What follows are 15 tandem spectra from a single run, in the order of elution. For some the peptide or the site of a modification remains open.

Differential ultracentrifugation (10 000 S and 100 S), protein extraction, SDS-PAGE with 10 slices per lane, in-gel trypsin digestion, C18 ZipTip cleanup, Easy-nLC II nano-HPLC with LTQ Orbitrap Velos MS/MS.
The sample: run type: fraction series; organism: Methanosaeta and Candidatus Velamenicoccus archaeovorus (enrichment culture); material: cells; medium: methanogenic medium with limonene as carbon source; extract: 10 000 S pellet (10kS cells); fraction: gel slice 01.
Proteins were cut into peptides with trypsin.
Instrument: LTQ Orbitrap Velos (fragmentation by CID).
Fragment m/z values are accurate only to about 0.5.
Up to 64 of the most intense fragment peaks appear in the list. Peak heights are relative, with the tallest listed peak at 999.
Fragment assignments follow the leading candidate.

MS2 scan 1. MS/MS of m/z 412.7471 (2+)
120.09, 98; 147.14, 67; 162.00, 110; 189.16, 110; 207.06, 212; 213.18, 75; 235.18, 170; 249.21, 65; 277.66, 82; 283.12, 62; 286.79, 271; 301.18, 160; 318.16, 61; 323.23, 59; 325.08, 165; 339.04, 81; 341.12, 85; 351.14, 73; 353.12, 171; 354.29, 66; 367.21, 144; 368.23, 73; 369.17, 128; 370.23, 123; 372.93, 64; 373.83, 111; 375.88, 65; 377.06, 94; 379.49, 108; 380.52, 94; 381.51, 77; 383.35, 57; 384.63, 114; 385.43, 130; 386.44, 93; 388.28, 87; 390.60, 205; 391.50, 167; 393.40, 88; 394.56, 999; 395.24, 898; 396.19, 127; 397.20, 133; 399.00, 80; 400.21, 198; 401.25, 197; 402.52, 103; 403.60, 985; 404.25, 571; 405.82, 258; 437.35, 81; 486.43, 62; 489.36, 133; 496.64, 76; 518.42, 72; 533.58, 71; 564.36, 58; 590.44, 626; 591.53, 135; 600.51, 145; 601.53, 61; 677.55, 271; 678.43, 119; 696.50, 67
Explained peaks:
y1	147.14
y3	388.28
y4	489.36
y5	590.44
y6	677.55
b2	235.18
b4	437.35
b3-H2O	318.16
a2	207.06
parent-H2O++	403.60
y5 isotope	591.53
ID: FSTTLKK
Confidence: 75%
Next best: something else (25%)
Neutral mass: 823.480 Da

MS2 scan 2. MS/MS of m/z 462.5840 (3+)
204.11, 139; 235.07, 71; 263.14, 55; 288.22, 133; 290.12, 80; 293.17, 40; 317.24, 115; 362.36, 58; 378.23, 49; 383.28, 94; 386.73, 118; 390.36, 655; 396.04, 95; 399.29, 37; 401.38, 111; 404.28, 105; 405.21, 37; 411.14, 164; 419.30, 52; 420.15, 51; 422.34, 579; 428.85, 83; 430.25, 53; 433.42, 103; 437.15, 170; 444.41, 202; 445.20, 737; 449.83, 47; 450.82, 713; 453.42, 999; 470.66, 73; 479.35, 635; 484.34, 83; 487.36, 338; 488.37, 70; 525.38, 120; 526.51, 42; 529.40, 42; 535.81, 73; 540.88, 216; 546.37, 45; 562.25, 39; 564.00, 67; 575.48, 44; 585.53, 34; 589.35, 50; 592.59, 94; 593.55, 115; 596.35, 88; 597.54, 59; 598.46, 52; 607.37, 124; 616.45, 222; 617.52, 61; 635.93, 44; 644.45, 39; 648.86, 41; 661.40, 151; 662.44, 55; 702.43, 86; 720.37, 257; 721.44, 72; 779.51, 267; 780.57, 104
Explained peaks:
y2	288.22
y3	401.38
y4	529.40
y5	644.45
y6++	386.73
y7++	422.34
y8++	479.35
y9++	535.81
y10++	593.55
y10+++	396.04
y3-H2O	383.28
b4-H2O	411.14
b9-H2O++	484.34
b10-H2O++	540.88
ID: EADLNAKDQLLR
Confidence: 99%
Mods: none; Chemical formula: C58H100N18O21; Calculated mass: 1384.7310 Da; Matched intensity: 25%; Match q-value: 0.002; Neutral mass: 1384.730 Da

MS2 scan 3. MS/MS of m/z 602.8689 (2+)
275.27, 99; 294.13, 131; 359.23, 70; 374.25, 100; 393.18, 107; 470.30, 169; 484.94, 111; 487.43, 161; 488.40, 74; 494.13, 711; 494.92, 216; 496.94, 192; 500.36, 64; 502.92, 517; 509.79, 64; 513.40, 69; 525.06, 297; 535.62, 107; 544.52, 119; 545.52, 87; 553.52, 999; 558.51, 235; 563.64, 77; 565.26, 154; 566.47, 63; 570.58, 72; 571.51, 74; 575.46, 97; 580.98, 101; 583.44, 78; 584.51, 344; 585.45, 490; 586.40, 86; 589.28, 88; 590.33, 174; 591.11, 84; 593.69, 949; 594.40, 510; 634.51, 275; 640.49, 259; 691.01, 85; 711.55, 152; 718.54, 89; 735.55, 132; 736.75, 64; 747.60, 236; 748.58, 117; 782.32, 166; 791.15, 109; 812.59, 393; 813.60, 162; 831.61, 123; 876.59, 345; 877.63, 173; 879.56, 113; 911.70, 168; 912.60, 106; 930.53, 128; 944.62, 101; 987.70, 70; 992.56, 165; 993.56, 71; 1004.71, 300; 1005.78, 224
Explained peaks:
y2	275.27
y3	374.25
y4	487.43
y5	634.51
y6	747.60
y7	876.59
y8	1004.71
y8++	502.92
y9++	553.52
b5	571.51
b6	718.54
b7	831.61
b8	930.53
y4-NH3	470.30
y8-NH3	987.70
parent-H2O++	593.69
y6 isotope	748.58
y7 isotope	877.63
y8 isotope	1005.78
ID: VTQELFIVKK
Confidence: 99%
Mods: none; Chemical formula: C57H97N13O15; Calculated mass: 1203.7227 Da; Matched intensity: 41%; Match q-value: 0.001; Neutral mass: 1203.723 Da

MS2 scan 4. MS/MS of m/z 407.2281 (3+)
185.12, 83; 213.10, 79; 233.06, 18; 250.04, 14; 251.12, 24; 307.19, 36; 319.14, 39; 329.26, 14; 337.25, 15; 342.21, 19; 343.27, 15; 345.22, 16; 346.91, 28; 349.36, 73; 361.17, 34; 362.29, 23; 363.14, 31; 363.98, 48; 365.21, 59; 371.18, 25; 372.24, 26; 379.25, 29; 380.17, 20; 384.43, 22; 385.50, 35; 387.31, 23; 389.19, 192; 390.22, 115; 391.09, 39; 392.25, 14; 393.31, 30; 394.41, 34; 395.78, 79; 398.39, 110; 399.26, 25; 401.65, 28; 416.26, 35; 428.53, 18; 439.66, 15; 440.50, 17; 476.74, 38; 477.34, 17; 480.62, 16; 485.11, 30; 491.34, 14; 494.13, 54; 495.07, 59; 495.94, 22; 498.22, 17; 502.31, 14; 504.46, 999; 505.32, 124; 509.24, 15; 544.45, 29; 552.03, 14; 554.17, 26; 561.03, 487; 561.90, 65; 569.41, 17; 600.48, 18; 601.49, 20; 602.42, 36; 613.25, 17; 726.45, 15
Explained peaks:
y3	365.21
y4	494.13
y8++	504.46
y9++	561.03
b2	213.10
b5++	307.19
a2	185.12
ID: VLERDLEFAK
Confidence: 99%
Mods: none; Chemical formula: C55H90N14O17; Calculated mass: 1218.6608 Da; Matched intensity: 48%; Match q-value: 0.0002; Neutral mass: 1218.662 Da

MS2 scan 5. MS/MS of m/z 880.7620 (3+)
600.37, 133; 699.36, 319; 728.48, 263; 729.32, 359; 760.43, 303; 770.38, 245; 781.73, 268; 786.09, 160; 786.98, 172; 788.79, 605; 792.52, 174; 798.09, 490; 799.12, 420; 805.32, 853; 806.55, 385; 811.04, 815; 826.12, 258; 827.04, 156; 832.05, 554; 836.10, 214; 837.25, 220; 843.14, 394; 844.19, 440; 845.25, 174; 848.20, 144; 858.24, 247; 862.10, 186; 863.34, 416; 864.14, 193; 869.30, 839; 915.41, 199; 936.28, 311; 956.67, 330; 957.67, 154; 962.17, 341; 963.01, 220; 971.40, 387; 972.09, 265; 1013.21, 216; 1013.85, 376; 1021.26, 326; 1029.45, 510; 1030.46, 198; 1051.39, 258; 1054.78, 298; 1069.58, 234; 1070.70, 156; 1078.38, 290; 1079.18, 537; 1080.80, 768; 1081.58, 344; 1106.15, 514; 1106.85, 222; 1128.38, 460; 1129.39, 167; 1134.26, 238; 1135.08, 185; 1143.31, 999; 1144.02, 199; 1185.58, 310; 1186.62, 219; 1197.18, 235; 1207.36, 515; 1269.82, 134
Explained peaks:
y7	729.32
y8	844.19
y9	915.41
y10	1029.45
y11	1128.38
y12	1185.58
y16++	836.10
y18++	936.28
y19++	971.40
y20++	1021.26
y21++	1078.38
y22++	1143.31
y23++	1207.36
y23+++	805.32
y24+++	843.14
b5	600.37
b6	699.36
b7	770.38
b10	1069.58
b13++	728.48
b16++	863.34
b18++	956.67
b19++	1013.85
b24+++	832.05
y8 isotope	845.25
y10 isotope	1030.46
b10 isotope	1070.70
y11 isotope	1129.39
y12 isotope	1186.62
ID: INKEDVAISVKEEGVNADNSAAHTE
Confidence: 99%
Mods: none; Chemical formula: C109H178N32O44; Calculated mass: 2639.2675 Da; Matched intensity: 48%; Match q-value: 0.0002; Neutral mass: 2639.264 Da

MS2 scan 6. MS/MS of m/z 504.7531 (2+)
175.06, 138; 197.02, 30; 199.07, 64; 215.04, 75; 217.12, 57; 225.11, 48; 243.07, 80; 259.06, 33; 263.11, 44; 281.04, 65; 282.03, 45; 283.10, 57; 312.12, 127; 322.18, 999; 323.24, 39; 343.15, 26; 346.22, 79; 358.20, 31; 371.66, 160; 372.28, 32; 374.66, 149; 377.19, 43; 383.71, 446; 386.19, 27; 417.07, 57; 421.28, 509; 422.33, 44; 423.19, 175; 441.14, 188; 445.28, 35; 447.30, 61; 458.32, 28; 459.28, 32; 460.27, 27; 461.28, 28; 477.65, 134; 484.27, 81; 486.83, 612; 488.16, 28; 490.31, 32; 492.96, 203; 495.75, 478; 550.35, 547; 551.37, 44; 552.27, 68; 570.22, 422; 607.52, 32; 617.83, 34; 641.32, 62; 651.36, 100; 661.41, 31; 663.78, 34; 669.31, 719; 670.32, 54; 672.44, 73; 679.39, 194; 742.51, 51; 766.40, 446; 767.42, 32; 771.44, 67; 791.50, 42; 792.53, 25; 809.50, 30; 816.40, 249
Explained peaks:
y1	175.06
y2	322.18
y3	421.28
y4	550.35
y5	679.39
y6	766.40
y6++	383.71
b2	243.07
b4	459.28
y5-H2O	661.41
y6-H2O++	374.66
b2-H2O	225.11
b3-H2O	312.12
b4-H2O	441.14
b5-H2O	570.22
b6-H2O	669.31
b7-H2O	816.40
parent-H2O++	495.75
y3 isotope	422.33
y4 isotope	551.37
b6-H2O isotope	670.32
y6 isotope	767.42
ID: ELSEEVFR
Confidence: 98%
Mods: none; Chemical formula: C44H69N11O16; Calculated mass: 1007.4924 Da; Matched intensity: 66%; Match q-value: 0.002; Neutral mass: 1007.492 Da

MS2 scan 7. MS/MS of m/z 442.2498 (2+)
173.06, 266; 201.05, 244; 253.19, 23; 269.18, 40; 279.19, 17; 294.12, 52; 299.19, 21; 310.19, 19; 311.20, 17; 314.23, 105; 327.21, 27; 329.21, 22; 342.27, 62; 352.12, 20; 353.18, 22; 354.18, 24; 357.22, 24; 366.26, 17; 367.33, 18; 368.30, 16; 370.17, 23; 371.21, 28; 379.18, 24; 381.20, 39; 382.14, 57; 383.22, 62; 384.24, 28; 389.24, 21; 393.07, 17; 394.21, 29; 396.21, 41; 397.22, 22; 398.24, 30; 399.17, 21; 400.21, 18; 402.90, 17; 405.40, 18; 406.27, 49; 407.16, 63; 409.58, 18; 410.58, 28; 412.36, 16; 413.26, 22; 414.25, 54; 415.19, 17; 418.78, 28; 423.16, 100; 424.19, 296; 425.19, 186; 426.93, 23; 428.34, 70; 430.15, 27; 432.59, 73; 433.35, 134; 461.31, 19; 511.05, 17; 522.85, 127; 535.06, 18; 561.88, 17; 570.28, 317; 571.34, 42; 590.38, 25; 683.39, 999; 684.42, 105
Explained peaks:
y2	294.12
y3	423.16
y4	570.28
y5	683.39
b2	201.05
b3	314.23
b5	590.38
a2	173.06
parent-H2O++	433.35
y4 isotope	571.34
y5 isotope	684.42
ID: SLIFEFK
Confidence: 98%
Mods: none; Chemical formula: C44H66N8O11; Calculated mass: 882.4851 Da; Matched intensity: 54%; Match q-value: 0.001; Neutral mass: 882.485 Da

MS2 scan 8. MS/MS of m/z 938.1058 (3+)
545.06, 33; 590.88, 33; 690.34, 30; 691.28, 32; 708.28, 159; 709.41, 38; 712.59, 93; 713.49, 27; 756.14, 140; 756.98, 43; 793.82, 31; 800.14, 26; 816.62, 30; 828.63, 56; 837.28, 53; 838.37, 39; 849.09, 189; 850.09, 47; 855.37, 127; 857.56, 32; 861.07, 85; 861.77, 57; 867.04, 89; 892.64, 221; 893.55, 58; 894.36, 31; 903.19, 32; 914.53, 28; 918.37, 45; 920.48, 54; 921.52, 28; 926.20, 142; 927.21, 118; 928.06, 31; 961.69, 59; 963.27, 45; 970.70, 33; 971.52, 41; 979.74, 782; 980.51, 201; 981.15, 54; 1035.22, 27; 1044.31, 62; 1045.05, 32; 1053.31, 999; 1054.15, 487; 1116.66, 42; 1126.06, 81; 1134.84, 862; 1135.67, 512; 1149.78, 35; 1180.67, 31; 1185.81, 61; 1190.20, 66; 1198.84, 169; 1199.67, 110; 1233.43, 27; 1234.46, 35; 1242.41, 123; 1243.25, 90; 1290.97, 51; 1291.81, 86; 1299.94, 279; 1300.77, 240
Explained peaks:
y8	816.62
y11	1180.67
y13++	712.59
y14++	756.14
y15++	849.09
y16++	892.64
y18++	979.74
y19++	1053.31
y20++	1134.84
y21++	1198.84
y22++	1242.41
y23++	1299.94
y23+++	867.04
b6	708.28
b7	855.37
b6-H2O	690.34
b6-NH3	691.28
b6 isotope	709.41
ID: DVDSQYFSSSWSNENHITTVGITPK
Confidence: 99%
Mods: none; Chemical formula: C123H182N32O44; Calculated mass: 2811.2988 Da; Matched intensity: 55%; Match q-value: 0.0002; Neutral mass: 2811.296 Da

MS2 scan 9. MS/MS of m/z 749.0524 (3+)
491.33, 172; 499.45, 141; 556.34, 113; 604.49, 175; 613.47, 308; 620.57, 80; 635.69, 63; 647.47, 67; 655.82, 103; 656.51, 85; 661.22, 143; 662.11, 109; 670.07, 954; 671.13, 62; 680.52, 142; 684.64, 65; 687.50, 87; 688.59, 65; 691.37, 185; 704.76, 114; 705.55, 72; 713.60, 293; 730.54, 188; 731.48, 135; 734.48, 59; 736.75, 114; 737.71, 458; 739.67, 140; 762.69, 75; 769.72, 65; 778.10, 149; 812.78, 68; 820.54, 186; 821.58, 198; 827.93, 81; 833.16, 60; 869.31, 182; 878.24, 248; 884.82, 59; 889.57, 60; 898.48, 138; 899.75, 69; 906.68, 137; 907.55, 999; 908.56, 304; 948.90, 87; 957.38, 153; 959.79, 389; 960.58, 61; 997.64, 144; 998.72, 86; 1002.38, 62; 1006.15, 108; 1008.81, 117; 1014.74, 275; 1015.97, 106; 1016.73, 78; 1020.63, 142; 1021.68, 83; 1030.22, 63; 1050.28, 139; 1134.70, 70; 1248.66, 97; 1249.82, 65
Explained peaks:
y5	491.33
y6	604.49
y7	691.37
y8	820.54
y9	907.55
y10	1020.63
y11	1134.70
y12	1248.66
y16++	833.16
y19++	1008.81
b6	680.52
b8	898.48
b9	997.64
b9++	499.45
b10++	556.34
b11++	613.47
b12++	670.07
b13++	713.60
b14++	778.10
b15++	821.58
b16++	878.24
b17++	906.68
b18++	957.38
b19++	1014.74
b20++	1050.28
y9-H2O	889.57
b7-NH3	734.48
y9 isotope	908.56
b9 isotope	998.72
y10 isotope	1021.68
y12 isotope	1249.82
ID: TKHDVVAFVNNLSESLGTDAK
Confidence: 99%
Mods: none; Chemical formula: C97H157N27O34; Calculated mass: 2244.1386 Da; Matched intensity: 63%; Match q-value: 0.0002; Neutral mass: 2244.135 Da

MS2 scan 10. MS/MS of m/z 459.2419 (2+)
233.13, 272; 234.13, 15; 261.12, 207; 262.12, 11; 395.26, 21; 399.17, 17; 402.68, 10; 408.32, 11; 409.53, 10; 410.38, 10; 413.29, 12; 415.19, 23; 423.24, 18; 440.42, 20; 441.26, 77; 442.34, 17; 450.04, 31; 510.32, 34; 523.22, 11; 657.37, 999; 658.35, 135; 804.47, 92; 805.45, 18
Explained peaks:
y3	395.26
y4	510.32
y5	657.37
y6	804.47
b2	261.12
b3	408.32
a2	233.13
y5 isotope	658.35
y6 isotope	805.45
ID: LFFDTFK
Confidence: 99%
Mods: none; Chemical formula: C47H64N8O11; Calculated mass: 916.4695 Da; Matched intensity: 86%; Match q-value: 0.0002; Neutral mass: 916.469 Da

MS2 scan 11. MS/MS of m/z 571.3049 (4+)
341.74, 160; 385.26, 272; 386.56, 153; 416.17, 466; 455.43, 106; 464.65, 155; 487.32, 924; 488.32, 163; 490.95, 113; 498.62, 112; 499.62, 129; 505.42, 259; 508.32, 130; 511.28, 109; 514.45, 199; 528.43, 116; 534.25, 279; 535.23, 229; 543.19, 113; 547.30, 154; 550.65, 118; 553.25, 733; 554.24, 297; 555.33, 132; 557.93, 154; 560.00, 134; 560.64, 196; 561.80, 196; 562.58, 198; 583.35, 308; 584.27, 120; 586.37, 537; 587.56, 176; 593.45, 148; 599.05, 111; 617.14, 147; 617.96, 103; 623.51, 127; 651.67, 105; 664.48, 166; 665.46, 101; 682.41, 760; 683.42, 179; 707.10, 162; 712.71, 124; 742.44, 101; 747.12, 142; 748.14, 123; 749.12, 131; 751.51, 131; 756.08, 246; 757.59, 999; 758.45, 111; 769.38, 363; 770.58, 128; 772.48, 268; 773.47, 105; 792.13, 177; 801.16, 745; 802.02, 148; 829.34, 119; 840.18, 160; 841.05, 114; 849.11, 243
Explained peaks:
y4	416.17
y5	487.32
y6	586.37
y7	772.48
y14++	757.59
y15++	801.16
b6	583.35
b7	682.41
b8	769.38
b15++	756.08
b16++	849.11
y5 isotope	488.32
b6 isotope	584.27
y6 isotope	587.56
b7 isotope	683.42
y7 isotope	773.47
ID: APTITVVSPNNGTEEWVAGLVK
Confidence: 90%
Mods: none; Chemical formula: C102H164N26O33; Calculated mass: 2281.1954 Da; Matched intensity: 46%; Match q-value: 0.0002; Neutral mass: 2281.190 Da

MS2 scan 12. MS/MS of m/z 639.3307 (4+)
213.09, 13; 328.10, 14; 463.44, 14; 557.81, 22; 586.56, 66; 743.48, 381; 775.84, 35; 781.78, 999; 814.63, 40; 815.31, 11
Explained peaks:
y19+++	743.48
y20+++	781.78
y21+++	814.63
b2	213.09
b3	328.10
ID: LVDPQDYLSVIKEEVRDYSSAK
Confidence: 60%
Next best: something else (40%)
Neutral mass: 2553.294 Da

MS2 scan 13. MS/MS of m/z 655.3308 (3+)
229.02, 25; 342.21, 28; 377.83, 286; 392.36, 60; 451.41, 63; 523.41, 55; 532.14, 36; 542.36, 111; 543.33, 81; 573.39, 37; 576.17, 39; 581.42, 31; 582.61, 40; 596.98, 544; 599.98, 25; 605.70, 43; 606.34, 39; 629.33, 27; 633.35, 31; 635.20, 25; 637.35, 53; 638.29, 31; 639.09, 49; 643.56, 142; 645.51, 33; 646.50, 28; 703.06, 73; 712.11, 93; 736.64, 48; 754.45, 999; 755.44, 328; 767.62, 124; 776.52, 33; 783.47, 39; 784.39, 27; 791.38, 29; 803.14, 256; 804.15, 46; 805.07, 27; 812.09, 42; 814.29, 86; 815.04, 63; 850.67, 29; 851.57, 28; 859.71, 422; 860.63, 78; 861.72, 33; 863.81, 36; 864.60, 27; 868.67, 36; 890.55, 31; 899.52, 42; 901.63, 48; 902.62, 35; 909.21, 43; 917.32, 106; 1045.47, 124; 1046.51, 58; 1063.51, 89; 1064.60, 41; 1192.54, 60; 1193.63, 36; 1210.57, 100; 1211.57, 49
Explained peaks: none made
ID: none found
Neutral mass: 1962.971 Da

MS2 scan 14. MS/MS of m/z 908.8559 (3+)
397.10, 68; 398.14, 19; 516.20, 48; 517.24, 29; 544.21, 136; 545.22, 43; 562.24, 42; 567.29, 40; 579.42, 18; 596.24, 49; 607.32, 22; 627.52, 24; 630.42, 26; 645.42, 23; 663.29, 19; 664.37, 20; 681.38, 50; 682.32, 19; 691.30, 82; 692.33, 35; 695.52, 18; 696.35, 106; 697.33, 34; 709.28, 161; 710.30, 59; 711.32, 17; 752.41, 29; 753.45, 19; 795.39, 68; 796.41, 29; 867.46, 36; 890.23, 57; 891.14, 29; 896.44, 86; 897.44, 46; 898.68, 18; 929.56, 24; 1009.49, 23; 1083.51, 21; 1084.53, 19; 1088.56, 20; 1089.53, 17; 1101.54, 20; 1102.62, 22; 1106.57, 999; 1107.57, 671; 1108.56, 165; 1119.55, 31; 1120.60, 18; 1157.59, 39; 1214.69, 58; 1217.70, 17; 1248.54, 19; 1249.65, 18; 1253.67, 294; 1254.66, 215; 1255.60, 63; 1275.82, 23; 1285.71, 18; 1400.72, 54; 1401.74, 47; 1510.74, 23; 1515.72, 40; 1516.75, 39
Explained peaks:
y6	630.42
y11	1157.59
y12	1214.69
y19++	929.56
b9	867.46
b16	1510.74
b27++	1275.82
y14-H2O++ or y14-NH3++	691.30
ID: LIVNSLAGVSGTTLIAGPDTTIGTALIR
Confidence: 90%
Mods: none; Chemical formula: C120H210N32O39; Calculated mass: 2723.5433 Da; Matched intensity: 7%; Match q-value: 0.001; Neutral mass: 2723.546 Da

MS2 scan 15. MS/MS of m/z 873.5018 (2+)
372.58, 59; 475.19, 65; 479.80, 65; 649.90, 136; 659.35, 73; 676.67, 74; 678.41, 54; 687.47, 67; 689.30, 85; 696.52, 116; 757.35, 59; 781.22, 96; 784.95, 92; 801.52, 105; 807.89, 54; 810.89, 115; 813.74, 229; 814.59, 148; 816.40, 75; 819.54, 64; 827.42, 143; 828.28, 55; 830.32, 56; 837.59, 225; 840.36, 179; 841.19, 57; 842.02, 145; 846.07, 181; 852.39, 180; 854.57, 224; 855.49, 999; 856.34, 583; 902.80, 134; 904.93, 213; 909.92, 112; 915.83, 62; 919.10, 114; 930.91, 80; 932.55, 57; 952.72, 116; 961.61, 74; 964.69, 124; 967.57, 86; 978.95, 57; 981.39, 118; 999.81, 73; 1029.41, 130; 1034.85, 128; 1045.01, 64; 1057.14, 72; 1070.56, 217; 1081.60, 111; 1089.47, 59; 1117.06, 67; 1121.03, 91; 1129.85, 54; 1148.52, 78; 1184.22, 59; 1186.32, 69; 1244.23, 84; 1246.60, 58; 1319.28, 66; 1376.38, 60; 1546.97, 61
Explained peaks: none made
ID: no reliable match
Neutral mass: 1744.989 Da